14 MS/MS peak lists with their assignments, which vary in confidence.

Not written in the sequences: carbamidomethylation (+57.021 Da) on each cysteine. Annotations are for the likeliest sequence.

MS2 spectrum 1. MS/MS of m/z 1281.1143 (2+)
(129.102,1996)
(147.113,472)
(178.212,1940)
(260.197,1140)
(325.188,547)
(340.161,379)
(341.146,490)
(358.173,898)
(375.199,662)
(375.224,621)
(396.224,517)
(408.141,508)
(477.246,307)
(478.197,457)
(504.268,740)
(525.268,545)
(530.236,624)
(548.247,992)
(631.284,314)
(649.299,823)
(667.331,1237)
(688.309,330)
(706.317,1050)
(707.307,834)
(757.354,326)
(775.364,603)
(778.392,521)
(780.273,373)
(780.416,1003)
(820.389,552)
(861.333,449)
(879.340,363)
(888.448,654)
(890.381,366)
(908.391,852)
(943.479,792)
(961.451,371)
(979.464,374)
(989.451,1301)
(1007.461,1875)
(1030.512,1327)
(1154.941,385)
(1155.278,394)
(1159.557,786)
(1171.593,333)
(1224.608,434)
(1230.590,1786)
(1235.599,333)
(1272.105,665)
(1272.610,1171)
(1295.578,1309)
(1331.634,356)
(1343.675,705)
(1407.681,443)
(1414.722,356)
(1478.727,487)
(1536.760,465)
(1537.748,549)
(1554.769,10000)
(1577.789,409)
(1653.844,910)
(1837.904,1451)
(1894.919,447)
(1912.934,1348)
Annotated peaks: none
Sequences that fit: unassigned

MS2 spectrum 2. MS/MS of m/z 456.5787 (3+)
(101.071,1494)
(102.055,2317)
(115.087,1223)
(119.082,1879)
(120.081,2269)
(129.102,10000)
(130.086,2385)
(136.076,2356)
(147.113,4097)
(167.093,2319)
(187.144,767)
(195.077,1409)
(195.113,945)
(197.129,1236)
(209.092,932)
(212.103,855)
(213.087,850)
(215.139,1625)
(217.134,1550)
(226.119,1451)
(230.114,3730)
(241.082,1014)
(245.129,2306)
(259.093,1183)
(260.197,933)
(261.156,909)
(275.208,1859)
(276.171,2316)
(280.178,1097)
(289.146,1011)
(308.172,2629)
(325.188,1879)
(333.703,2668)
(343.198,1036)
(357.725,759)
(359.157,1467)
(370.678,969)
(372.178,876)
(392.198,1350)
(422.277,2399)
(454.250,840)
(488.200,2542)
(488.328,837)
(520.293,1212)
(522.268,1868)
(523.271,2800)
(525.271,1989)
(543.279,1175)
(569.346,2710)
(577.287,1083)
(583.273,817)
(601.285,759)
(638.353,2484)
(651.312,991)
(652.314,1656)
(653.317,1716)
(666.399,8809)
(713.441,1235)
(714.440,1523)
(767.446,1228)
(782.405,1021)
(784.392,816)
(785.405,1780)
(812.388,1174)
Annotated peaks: none
Sequences that fit: no peptide assigned

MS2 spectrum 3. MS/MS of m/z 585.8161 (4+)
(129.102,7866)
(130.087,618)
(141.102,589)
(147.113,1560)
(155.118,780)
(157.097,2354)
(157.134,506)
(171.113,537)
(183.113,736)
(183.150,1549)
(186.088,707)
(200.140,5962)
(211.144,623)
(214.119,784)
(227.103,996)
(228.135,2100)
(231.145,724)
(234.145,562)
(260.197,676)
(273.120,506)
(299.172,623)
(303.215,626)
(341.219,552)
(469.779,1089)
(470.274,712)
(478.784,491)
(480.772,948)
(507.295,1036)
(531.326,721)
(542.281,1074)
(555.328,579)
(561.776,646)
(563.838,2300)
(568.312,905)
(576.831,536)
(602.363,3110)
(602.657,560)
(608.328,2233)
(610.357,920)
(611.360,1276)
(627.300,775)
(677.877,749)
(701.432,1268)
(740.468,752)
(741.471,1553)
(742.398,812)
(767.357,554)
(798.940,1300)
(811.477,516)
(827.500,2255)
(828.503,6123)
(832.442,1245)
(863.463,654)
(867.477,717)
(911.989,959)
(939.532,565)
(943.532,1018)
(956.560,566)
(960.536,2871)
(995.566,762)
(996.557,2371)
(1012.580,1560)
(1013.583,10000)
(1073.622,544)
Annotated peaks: none
Sequences that fit: no confident match

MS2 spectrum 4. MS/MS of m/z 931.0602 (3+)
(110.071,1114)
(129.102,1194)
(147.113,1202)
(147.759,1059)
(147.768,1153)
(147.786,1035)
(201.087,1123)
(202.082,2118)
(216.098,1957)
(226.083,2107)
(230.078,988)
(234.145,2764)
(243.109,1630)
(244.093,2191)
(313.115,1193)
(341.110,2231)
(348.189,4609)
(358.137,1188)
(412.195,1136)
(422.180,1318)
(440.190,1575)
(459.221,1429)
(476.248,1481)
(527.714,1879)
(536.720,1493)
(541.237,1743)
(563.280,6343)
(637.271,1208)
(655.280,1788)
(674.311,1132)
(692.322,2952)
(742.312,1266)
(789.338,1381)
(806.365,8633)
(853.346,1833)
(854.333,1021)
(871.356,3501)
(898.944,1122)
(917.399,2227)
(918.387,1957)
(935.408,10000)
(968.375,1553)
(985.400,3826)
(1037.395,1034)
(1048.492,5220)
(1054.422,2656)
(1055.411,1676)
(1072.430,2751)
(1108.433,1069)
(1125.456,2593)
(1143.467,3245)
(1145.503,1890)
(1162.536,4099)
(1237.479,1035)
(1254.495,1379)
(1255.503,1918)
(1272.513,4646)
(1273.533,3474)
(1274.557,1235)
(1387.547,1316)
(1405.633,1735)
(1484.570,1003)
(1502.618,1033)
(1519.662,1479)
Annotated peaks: y1 = 147.113, y2 = 234.145, y3 = 348.189, y4 = 476.248, y5 = 563.280, y6 = 692.322, y7 = 806.365, y8 = 935.408, y9 = 1048.492, y10 = 1162.536, y12 = 1405.633, y13 = 1519.662, b2 = 216.098, b4 = 440.190, b5 = 541.237, b6 = 655.280, b7 = 742.312, b8 = 871.356, b9 = 985.400, b10 = 1072.430, b10++ = 536.720, b11 = 1143.467, b12 = 1272.513, y1-H2O = 129.102, y4-NH3 = 459.221, y6-H2O = 674.311, y7-NH3 = 789.338, y8-H2O = 917.399, y8-NH3 = 918.387, y10-NH3 = 1145.503, b4-H2O = 422.180, b6-H2O = 637.271, b8-H2O = 853.346, b8-NH3 = 854.333, b9-NH3 = 968.375, b10-H2O = 1054.422, b10-NH3 = 1055.411, b10-H2O++ = 527.714, b11-H2O = 1125.456, b12-H2O = 1254.495, a4 = 412.195, internal-AE = 201.087, internal-NS = 202.082, internal-EN-H2O = 226.083, internal-NN[+0.9840] = 230.078, internal-QN = 243.109, internal-EN = 244.093, internal-NN[+0.9840]Q = 358.137, immonium H = 110.071, b12-H2O isotope = 1255.503, b12 isotope = 1273.533, b12 2nd isotope = 1274.557
Sequences that fit:
1) TNSHTNSENSAENN[+0.9840]QNLENESQNSK, 50%
2) TNSHTNSENSAEN[+0.9840]NQNLENESQNSK, 40%
3) TNSHTNSENSAENNQ[+0.9840]NLENESQNSK, 5%

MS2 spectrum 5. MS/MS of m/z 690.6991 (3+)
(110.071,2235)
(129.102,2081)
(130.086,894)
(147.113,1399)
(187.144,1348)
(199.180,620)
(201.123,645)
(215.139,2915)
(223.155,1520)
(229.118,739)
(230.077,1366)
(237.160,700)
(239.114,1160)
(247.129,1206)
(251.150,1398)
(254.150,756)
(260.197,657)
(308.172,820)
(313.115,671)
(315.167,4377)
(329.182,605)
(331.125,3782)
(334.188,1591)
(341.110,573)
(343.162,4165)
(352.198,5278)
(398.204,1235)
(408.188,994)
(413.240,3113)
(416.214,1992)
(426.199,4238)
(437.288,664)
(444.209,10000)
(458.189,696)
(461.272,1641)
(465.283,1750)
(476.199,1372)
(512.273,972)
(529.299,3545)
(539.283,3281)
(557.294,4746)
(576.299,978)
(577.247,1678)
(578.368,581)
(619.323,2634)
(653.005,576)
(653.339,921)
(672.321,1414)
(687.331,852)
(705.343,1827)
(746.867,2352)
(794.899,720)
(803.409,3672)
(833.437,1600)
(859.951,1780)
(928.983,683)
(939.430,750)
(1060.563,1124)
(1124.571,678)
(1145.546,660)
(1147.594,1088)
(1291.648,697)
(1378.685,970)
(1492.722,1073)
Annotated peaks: y1 = 147.113, y2 = 260.197, y4 = 461.272, y5 = 576.299, y6 = 705.343, y7 = 833.437, y10 = 1060.563, y11 = 1147.594, y13 = 1291.648, y14 = 1378.685, y15 = 1492.722, y15++ = 746.867, y16++ = 803.409, y17++ = 859.951, y18+++ = 619.323, y19+++ = 653.005, b2 = 215.139, b3 = 352.198, b4 = 465.283, b5 = 578.368, b12 = 1124.571, y1-H2O = 129.102, y1-NH3 = 130.086, y6-H2O = 687.331, y16-NH3++ = 794.899, b3-H2O = 334.188, a2 = 187.144, a4 = 437.288, internal-INS = 315.167, immonium H = 110.071, y19+++ isotope = 653.339
Sequences that fit:
1) ITHIINSGSSGGIKEN[+0.9840]SNLK, 95%

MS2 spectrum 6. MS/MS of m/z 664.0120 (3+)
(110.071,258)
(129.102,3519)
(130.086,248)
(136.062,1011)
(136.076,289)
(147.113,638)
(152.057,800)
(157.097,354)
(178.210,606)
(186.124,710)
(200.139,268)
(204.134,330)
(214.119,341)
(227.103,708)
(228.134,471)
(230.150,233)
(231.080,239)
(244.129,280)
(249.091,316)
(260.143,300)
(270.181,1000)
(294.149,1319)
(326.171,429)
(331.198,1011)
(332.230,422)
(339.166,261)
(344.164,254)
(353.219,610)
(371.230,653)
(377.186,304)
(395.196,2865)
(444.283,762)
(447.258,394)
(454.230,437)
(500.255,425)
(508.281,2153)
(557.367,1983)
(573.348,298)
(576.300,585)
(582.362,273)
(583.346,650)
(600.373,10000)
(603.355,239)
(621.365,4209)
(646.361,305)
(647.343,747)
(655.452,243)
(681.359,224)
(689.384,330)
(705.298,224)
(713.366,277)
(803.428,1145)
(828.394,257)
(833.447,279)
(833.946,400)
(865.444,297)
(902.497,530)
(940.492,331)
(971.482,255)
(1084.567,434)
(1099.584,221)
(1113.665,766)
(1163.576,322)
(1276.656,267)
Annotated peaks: none
Sequences that fit: no confident match

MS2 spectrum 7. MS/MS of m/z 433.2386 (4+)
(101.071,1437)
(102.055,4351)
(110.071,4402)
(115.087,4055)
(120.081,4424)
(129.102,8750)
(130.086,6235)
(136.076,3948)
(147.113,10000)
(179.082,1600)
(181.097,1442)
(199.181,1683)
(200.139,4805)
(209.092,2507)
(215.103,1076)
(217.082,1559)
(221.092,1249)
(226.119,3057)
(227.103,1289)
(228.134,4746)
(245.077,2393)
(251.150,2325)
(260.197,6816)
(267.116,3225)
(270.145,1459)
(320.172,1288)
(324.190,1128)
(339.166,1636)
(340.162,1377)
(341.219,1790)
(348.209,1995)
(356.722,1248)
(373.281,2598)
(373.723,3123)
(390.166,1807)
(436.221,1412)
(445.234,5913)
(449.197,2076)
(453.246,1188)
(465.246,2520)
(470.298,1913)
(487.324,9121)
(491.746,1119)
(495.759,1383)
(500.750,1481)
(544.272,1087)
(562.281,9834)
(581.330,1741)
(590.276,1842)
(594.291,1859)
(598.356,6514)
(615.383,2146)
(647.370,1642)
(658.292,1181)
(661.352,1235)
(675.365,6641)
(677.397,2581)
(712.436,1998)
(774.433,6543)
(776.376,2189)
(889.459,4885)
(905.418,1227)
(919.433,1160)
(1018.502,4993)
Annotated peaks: none
Sequences that fit: unassigned

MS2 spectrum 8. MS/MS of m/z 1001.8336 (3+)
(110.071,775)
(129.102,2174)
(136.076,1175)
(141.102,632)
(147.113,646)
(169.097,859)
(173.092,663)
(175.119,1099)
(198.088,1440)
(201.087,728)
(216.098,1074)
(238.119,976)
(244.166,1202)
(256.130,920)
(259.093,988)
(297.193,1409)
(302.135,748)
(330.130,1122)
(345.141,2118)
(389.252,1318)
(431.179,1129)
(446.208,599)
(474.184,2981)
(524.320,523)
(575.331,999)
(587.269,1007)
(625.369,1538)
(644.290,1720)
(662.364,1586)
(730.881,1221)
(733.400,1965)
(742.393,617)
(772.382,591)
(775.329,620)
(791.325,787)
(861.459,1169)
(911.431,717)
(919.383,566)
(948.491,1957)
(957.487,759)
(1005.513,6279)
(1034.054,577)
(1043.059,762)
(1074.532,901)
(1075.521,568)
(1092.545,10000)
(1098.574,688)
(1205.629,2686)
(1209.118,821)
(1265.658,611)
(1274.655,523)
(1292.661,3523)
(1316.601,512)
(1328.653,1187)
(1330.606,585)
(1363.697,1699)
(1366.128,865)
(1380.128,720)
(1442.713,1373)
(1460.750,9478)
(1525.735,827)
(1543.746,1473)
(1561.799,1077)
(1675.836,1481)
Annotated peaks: y1 = 175.119, y3 = 389.252, y4 = 575.331, y5 = 662.364, y6 = 733.400, y7 = 861.459, y8 = 948.491, y9 = 1005.513, y10 = 1092.545, y11 = 1205.629, y12 = 1292.661, y13 = 1363.697, y14 = 1460.750, y14++ = 730.881, y15 = 1561.799, y16 = 1675.836, y20++ = 1043.059, b12 = 1328.653, b14 = 1543.746, y10-H2O = 1074.532, y10-NH3 = 1075.521, y12-H2O = 1274.655, y20-H2O++ = 1034.054, y21-H2O++ = 1098.574, b14-H2O = 1525.735, internal-PA-CO = 141.102, internal-PA = 169.097, internal-AE-CO = 173.092, internal-NT-H2O = 198.088, internal-AE = 201.087, internal-NT = 216.098, internal-PAS-H2O = 238.119, internal-PAS = 256.130, internal-EE = 259.093, internal-PAK = 297.193, internal-AEE = 330.130, internal-ASWT = 446.208, internal-PAKIN = 524.320, internal-PAKINT = 625.369
Sequences that fit:
1) [+42.0106]-TAEELGM[+15.9949]Q[+0.9840]PAKINTPASLSGSQASWTLR, 50%
2) [+42.0106]-TAEELGM[+15.9949]QPAKINTPASLSGSQASWTLR isolated at M+1, 40%

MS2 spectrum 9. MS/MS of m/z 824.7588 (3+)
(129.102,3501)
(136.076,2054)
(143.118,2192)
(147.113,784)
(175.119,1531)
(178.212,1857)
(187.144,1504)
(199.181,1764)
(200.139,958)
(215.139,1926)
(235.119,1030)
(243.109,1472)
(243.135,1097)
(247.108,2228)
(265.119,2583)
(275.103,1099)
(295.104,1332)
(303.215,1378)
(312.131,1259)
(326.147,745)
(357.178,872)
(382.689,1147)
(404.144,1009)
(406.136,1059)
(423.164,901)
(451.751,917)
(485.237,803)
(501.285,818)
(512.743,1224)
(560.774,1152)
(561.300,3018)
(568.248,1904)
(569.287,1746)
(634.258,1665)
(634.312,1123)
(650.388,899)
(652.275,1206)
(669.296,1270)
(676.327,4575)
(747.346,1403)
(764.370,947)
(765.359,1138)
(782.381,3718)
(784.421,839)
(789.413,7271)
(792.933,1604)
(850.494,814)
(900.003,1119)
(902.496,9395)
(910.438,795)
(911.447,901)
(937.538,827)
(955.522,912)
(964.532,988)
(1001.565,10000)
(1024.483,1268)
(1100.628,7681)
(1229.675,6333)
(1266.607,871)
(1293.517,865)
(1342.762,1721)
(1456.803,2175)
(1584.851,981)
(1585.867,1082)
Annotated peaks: none
Sequences that fit: not identified

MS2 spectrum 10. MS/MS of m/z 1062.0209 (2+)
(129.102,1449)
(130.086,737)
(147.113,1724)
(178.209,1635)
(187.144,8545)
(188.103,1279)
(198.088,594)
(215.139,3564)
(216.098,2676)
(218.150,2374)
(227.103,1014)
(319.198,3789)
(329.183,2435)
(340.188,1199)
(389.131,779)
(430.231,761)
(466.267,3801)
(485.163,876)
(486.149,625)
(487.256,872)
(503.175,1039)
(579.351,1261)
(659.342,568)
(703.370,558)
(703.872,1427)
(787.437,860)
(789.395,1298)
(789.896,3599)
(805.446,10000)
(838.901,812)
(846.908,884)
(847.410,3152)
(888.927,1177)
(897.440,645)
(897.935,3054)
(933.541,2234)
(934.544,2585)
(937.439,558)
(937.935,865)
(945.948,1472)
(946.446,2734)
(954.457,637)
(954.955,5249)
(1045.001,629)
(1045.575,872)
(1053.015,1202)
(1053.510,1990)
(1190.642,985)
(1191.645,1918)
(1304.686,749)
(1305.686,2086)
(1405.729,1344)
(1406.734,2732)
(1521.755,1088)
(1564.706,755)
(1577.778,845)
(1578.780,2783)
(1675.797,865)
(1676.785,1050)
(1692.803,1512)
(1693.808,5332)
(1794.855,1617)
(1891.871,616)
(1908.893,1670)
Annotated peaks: none
Sequences that fit: none found

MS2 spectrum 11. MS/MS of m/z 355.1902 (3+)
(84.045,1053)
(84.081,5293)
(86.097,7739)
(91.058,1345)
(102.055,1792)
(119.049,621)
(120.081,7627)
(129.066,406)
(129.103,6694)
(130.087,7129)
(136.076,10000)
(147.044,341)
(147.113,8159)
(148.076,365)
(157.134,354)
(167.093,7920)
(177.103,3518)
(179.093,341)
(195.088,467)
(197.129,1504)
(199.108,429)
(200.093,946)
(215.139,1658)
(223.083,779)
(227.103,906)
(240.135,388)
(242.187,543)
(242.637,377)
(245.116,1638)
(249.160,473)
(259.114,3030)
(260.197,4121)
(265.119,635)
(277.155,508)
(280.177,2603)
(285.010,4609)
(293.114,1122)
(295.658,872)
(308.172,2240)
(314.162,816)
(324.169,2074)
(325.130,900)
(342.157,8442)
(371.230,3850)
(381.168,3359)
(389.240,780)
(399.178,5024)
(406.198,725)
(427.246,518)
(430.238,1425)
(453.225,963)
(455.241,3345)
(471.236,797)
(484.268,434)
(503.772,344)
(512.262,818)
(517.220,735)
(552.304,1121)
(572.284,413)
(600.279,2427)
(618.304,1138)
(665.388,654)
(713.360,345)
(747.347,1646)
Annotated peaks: y1 = 147.113, y2 = 260.197, y3 = 389.240, y4 = 552.304, y5 = 665.388, y1-H2O = 129.103, y1-NH3 = 130.087, y2-H2O = 242.187, y3-H2O = 371.230, internal-LYE = 406.198, immonium E-H2O = 84.045, immonium K-NH3 = 84.081, immonium L/I = 86.097, immonium E = 102.055, immonium Y = 136.076
Sequences that fit:
1) [+42.0106]-LQN[+0.9840]LYELK, 80%
2) [+42.0106]-LQ[+0.9840]NLYELK, 10%

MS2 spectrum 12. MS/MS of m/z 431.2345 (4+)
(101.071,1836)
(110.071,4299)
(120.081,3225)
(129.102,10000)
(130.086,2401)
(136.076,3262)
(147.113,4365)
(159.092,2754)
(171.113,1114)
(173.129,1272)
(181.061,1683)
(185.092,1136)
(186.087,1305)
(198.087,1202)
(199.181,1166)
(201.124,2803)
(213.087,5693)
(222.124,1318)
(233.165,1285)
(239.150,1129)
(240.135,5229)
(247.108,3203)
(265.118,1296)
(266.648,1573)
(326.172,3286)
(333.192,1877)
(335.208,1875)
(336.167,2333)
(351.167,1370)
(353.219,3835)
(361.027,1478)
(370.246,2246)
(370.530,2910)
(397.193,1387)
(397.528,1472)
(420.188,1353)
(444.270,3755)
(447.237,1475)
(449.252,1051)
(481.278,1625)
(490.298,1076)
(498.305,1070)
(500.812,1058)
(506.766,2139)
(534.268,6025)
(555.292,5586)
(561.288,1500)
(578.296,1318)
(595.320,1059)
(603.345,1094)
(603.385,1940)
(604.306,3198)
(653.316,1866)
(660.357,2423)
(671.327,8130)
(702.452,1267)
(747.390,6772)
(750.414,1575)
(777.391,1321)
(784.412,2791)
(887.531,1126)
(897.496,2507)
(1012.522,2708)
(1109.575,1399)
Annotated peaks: y1 = 147.113, y2 = 333.192, y3 = 447.237, y4 = 534.268, y5 = 671.327, y5++ = 336.167, y6 = 784.412, y7 = 897.496, y7++ = 449.252, y8 = 1012.522, y8++ = 506.766, y9 = 1109.575, y9++ = 555.292, y9+++ = 370.530, b3 = 370.246, b4 = 498.305, y1-H2O = 129.102, y1-NH3 = 130.086, y5-H2O = 653.316, b2-H2O = 239.150, b2-NH3 = 240.135, b2-H2O++ = 120.081, b3-NH3 = 353.219, b4-NH3 = 481.278, b5-NH3 = 595.320, a1 = 101.071, internal-PD-CO = 185.092, internal-PD = 213.087, internal-PDL = 326.172, immonium H = 110.071, immonium W = 159.092
Sequences that fit:
1) QKIQNPDLIHSNWK isolated at M+1, 90%

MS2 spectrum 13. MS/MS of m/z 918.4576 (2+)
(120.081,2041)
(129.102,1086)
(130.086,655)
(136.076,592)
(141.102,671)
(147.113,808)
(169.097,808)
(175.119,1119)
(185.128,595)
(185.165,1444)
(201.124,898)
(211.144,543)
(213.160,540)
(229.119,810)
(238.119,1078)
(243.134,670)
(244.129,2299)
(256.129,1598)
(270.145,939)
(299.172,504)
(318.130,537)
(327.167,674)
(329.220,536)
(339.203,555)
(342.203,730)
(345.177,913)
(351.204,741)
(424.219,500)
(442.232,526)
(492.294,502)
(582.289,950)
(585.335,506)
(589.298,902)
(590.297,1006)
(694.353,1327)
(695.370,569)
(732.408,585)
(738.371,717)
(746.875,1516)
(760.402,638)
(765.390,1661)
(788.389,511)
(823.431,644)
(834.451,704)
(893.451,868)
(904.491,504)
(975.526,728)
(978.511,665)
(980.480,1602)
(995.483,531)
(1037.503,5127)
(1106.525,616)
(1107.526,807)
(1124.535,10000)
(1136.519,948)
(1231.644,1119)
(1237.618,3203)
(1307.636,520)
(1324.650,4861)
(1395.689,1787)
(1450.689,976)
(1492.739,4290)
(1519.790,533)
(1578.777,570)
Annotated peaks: none
Sequences that fit: no reliable match

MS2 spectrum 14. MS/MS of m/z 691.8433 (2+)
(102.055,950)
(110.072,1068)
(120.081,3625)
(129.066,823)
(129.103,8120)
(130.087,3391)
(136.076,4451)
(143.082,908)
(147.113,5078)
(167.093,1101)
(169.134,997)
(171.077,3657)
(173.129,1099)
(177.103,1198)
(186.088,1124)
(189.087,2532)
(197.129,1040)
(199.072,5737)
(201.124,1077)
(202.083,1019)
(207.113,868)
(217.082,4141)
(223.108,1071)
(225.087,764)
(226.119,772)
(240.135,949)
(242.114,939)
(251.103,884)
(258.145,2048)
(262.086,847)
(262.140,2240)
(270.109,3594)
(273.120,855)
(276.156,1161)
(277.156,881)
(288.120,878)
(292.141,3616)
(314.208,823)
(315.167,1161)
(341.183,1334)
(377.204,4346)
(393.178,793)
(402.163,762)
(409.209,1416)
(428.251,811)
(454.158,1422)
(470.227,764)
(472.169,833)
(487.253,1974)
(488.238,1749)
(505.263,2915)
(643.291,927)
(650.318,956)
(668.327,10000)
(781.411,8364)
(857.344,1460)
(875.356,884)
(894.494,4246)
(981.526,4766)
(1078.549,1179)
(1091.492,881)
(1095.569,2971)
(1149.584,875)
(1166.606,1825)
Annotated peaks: y1 = 147.113, y2 = 276.156, y3 = 377.204, y4 = 505.263, y5 = 668.327, y6 = 781.411, y7 = 894.494, y8 = 981.526, y9 = 1095.569, y10 = 1166.606, b2 = 217.082, b3 = 288.120, b4 = 402.163, y1-H2O = 129.103, y1-NH3 = 130.087, y2-H2O = 258.145, y4-H2O = 487.253, y4-NH3 = 488.238, y5-H2O = 650.318, y9-NH3 = 1078.549, y10-NH3 = 1149.584, b2-H2O = 199.072, b3-H2O = 270.109, b5-NH3 = 472.169, a2 = 189.087, internal-SL-CO = 173.129, internal-AN = 186.088, internal-SL = 201.124, internal-NS = 202.083, internal-ANS = 273.120, internal-IY = 277.156, internal-SLI = 314.208, internal-NSL = 315.167, internal-YQT = 393.178, internal-NSLI = 428.251, immonium E = 102.055, immonium Y = 136.076
Sequences that fit:
1) N[+0.9840]TANSLIYQTEK, 99%

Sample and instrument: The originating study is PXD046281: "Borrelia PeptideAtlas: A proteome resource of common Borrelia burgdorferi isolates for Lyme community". Organism(s): Borreliella burgdorferi.